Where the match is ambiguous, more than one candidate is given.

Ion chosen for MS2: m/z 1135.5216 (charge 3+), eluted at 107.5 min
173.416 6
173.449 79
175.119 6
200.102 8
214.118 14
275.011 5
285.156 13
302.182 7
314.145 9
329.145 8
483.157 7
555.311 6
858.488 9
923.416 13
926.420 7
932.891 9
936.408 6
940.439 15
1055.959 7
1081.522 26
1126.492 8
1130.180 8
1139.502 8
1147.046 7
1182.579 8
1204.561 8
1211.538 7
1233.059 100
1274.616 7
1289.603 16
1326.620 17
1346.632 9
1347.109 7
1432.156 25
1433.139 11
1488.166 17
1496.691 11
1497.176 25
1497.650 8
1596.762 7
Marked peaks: -
Match: no reliable match
Neutral mass: 3403.543 Da

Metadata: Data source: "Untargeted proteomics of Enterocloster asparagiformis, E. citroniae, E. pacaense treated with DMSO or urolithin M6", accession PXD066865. The sample: material: cell lysate; treatment: vehicle (DMSO); time: 4 h. Proteolysis: trypsin. Measurements were performed with Orbitrap Fusion as the instrument.